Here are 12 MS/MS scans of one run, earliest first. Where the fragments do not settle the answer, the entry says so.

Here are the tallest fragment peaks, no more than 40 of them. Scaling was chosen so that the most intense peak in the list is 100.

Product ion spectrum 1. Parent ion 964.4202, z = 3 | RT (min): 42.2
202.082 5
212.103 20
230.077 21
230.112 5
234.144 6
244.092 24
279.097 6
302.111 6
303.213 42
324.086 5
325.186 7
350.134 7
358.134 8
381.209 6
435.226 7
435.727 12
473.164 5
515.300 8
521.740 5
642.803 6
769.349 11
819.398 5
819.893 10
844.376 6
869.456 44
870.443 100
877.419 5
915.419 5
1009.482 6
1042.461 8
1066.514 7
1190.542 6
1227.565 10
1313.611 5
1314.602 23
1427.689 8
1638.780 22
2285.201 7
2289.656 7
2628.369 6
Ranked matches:
1) NDQDTWDYTNPNLSGQGDPGSNPN[Deamidated]KR, good
PTMs: deamidation on N24; Bonds covered: 9 of 25; Measured neutral mass: 2890.239 Da
Marked peaks: y2 (303.213); y8 (870.443); y8++ (435.727); y12 (1227.565); y13 (1314.602); y14 (1427.689); y16 (1638.780); y16++ (819.893); b2 (230.077); b3 (358.134); b4 (473.164); a2 (202.082); internal NP (212.103); internal DQ (244.092); internal DY (279.097); internal WD (302.111); internal PNL (325.186)

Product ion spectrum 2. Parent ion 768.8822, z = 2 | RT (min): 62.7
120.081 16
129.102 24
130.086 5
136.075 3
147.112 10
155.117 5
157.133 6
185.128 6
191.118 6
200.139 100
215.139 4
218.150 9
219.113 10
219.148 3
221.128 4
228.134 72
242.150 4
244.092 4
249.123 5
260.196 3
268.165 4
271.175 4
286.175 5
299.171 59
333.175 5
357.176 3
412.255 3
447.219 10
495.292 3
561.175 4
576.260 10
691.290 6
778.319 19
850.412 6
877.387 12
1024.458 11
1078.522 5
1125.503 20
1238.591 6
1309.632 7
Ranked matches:
1) [Carbamidomethyl]-GLAITFVSDENDAK, fair
Measured neutral mass: 1535.750 Da
Marked peaks: y1 (147.112); y2 (218.150); y3 (333.175); y4 (447.219); y5 (576.260); y6 (691.290); y7 (778.319); y8 (877.387); y9 (1024.458); y10 (1125.503); y11 (1238.591); y12 (1309.632); b2 (228.134); b3 (299.171); b4 (412.255); y1-H2O (129.102); y1-NH3 (130.086); b5-H2O (495.292); a2 (200.139); a3 (271.175); internal LA-CO (157.133); internal LA (185.128); internal IT (215.139); internal TF-CO (221.128); internal EN (244.092); internal TF (249.123); internal AIT-H2O (268.165); internal AIT (286.175); Imm-F (120.081)

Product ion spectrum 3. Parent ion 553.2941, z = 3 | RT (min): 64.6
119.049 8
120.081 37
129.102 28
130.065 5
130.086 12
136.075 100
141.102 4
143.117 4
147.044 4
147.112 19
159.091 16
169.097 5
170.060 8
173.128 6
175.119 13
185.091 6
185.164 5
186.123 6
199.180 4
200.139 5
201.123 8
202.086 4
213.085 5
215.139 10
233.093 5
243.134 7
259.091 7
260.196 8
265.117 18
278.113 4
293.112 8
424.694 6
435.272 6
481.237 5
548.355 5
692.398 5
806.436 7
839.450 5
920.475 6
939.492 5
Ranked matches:
1) [Carbamidomethyl]-YEEIVKEVSTYIK, speculative
2) YEEIVK[Carbamidomethyl]EVSTYIK, speculative
3) YEE[Carbamidomethyl]IVKEVSTYIK, speculative
Measured neutral mass: 1656.860 Da
Marked peaks (first sequence): y1 (147.112); y2 (260.196); y7 (839.450); y1-H2O (129.102); y1-NH3 (130.086); y6-H2O (692.398); Imm-Y (136.075)

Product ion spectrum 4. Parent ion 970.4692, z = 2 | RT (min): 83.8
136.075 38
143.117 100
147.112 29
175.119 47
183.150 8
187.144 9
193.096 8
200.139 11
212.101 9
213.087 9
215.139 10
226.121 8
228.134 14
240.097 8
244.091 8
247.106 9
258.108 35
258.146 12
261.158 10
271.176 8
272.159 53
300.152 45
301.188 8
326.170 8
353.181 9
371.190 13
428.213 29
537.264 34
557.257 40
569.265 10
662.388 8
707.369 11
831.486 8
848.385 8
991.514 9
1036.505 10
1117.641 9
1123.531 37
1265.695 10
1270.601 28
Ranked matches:
1) [Carbamidomethyl]-LEQELFSGGNTGINFEK, fair
Measured neutral mass: 1938.924 Da
Marked peaks: y1 (147.112); y4 (537.264); y6 (707.369); y10 (1036.505); y11 (1123.531); y12 (1270.601); b2 (300.152); b3 (428.213); b4 (557.257); y2-H2O (258.146); a1 (143.117); a2 (272.159); internal IN-CO (200.139); internal IN (228.134); internal EQ-H2O (240.097); internal EQ (258.108); internal LF (261.158); internal QEL-H2O (353.181); internal QEL (371.190)

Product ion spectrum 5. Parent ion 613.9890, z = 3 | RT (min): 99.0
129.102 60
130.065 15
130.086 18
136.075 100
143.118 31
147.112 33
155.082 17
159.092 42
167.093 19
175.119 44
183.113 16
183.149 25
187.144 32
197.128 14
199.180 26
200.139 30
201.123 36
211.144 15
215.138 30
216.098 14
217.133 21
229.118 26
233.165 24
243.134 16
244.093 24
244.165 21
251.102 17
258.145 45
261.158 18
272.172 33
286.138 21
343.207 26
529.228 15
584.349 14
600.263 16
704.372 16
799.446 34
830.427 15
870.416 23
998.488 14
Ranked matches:
1) [Carbamidomethyl]-DLDQASLAAVSQQLAPR, fair
Measured neutral mass: 1838.945 Da
Marked peaks: y1 (175.119); y2 (272.172); y3 (343.207); y5 (584.349); y7 (799.446); b2 (286.138); b4 (529.228); b5 (600.263); a2 (258.145)

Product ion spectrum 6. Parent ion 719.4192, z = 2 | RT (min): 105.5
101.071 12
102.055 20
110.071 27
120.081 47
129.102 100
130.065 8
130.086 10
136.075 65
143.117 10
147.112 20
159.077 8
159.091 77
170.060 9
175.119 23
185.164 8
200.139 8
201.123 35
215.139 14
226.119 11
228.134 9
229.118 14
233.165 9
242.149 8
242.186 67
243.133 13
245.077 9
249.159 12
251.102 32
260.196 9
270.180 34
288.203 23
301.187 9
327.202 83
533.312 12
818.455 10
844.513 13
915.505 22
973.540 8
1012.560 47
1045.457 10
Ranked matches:
1) [Carbamidomethyl]-VLGVPPPQIFWK, fair
Measured neutral mass: 1436.824 Da
Marked peaks: y1 (147.112); y6 (818.455); y7 (915.505); y8 (1012.560); b2 (270.180); b3 (327.202); y1-NH3 (130.086); a1 (129.102); a2 (242.186); internal PQ (226.119); internal QI (242.149); Imm-Q (101.071); Imm-F (120.081); Imm-W (159.091)

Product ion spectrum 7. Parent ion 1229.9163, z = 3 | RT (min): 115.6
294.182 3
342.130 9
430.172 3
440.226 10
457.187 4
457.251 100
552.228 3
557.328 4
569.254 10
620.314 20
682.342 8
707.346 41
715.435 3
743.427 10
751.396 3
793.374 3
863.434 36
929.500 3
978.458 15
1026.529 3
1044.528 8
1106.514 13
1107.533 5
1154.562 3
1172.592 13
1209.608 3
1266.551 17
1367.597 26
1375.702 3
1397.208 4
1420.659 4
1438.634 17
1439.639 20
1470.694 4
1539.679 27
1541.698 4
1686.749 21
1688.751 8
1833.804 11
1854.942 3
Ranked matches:
1) SKVELSVWDQPEDLNLFFTATC[Carbamidomethyl]QDGVSYPGQR with an M+1 precursor, fair
2) SKVELSVWDQPEDLN[Deamidated]LFFTATC[Carbamidomethyl]QDGVSYPGQR, speculative
Measured neutral mass: 3686.727 Da (M+1 peak)
Marked peaks (first sequence): y4 (457.251); y5 (620.314); y6 (707.346); y8 (863.434); y9 (978.458); y10 (1106.514); y11 (1266.551); y12 (1367.597); y13 (1438.634); y14 (1539.679); y15 (1686.749); y16 (1833.804); b5 (557.328); b7 (743.427); b8 (929.500); b9 (1044.528); b10 (1172.592); y4-NH3 (440.226); b9-H2O (1026.529); a7 (715.435); internal PED (342.130); internal WDQ (430.172); internal PEDLN (569.254); internal PEDLNL (682.342); y13 M+1 (1439.639)

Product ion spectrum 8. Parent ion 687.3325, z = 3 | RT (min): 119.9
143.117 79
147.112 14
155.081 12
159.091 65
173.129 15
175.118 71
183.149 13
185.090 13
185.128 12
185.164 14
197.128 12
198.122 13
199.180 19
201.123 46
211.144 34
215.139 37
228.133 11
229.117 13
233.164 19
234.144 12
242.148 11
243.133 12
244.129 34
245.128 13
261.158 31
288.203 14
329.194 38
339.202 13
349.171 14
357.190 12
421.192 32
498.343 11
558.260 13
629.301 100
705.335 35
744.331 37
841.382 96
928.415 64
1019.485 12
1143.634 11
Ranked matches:
1) [Carbamidomethyl]-LWSNFWGALSPDGYYAR, tentative
Measured neutral mass: 2058.976 Da
Marked peaks: y1 (175.118); y5 (629.301); y6 (744.331); y7 (841.382); y7++ (421.192); y8 (928.415); b2 (357.190); b4 (558.260); b5 (705.335); b8 (1019.485); a1 (143.117); a2 (329.194); internal LS-CO (173.129); internal SP (185.090); internal AL (185.128); internal LS (201.123); internal GAL (242.148); Imm-W (159.091)

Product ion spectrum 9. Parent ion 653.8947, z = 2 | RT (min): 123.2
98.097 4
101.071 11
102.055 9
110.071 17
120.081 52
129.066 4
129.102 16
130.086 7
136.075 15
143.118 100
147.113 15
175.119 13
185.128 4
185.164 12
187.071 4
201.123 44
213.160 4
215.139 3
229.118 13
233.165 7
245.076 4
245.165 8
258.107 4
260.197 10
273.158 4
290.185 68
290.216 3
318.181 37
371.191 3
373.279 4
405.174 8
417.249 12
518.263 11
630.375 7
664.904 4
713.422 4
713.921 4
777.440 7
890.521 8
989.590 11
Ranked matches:
1) [Carbamidomethyl]-LFVLFGAEILK, fair
Measured neutral mass: 1305.775 Da
Marked peaks: y1 (147.113); y2 (260.197); y3 (373.279); y6 (630.375); y7 (777.440); y8 (890.521); y9 (989.590); b2 (318.181); b3 (417.249); y1-H2O (129.102); y1-NH3 (130.086); a1 (143.118); a2 (290.185); internal GA-CO (101.071); internal GA (129.066); internal VL-CO (185.164); internal VL (213.160); internal GAE (258.107); internal GAEI (371.191); internal FGAE (405.174); Imm-E (102.055); Imm-F (120.081)

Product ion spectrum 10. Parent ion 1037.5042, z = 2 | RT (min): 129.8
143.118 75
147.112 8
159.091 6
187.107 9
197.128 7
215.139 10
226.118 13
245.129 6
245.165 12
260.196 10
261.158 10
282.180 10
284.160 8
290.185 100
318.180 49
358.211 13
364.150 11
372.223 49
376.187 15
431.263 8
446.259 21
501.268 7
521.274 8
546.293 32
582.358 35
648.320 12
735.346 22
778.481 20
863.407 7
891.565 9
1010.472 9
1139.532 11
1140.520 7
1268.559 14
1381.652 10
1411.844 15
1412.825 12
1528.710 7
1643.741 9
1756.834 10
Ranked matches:
1) [Carbamidomethyl]-LFLDFLEEFQSSDGEIK, fair
Measured neutral mass: 2072.994 Da
Marked peaks: y1 (147.112); y2 (260.196); y4 (446.259); y6 (648.320); y7 (735.346); y8 (863.407); y9 (1010.472); y10 (1139.532); y11 (1268.559); y12 (1381.652); y13 (1528.710); y14 (1643.741); y15 (1756.834); b2 (318.180); b3 (431.263); b4 (546.293); a1 (143.118); a2 (290.185); internal FL (261.158); internal FLD (376.187)

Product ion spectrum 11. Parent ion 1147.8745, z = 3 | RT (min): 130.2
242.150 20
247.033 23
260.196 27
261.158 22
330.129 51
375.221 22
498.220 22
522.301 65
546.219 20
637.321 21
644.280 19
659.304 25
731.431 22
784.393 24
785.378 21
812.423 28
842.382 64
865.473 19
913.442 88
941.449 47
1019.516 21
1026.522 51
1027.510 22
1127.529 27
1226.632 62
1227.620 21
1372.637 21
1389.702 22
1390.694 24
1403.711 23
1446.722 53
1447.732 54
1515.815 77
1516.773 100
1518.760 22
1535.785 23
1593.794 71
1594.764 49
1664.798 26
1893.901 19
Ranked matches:
1) LC[Carbamidomethyl]RPDAEVWC[Carbamidomethyl]LFGDGAFGYSLIEFDTFVR with an M+1 precursor, firm
PTMs: carbamidomethylation on C2 and carbamidomethylation on C10; Bonds covered: 14 of 28; Measured neutral mass: 3440.602 Da (M+1 peak)
Marked peaks: y4 (522.301); y5 (637.321); y6 (784.393); y7 (913.442); y8 (1026.522); y10 (1226.632); y11 (1389.702); y12 (1446.722); y13 (1593.794); y17 (1893.901); b7 (842.382); b8 (941.449); b9 (1127.529); b10++ (644.280); internal LF (261.158); y11 M+1 (1390.694); y12 M+1 (1447.732)

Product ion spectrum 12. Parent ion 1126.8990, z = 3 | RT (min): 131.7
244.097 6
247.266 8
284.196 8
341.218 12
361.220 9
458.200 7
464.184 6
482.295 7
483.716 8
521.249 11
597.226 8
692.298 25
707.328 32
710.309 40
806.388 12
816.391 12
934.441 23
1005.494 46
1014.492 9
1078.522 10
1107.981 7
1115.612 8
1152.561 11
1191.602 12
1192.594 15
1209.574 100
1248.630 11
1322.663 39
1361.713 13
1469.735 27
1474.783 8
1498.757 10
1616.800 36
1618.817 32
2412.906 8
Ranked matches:
1) N[Deamidated]GAEHSLPTLGLTNNQLFFLGFAQVWC[Carbamidomethyl]SVR with an M+1 precursor, good
PTMs: deamidation on N1 and carbamidomethylation on C27; Bonds covered: 14 of 29; Measured neutral mass: 3377.675 Da (M+1 peak)
Marked peaks: y3 (361.220); y4 (521.249); y5 (707.328); y6 (806.388); y8 (1005.494); y9 (1152.561); y10 (1209.574); y11 (1322.663); y12 (1469.735); y13 (1616.800); b6 (597.226); b7 (710.309); b11 (1078.522); b12 (1191.602); b7-H2O (692.298); b16-NH3++ (816.391); internal LGL (284.196); internal TNNQ (458.200); internal PTLGL (482.295)

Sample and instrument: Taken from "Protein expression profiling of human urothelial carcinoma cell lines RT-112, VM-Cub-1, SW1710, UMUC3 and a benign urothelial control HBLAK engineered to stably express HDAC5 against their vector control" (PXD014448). Sample from Homo sapiens. Recorded for this sample: strain: UM-UC-3; material: cultured cells; genotype: HDAC5 overexpression (lentiviral); health: urothelial carcinoma; medium: DMEM GlutaMAX with 10% fetal calf serum. The proteins had been digested by trypsin. Tandem mass spectra were obtained on Q Exactive by means of HCD fragmentation.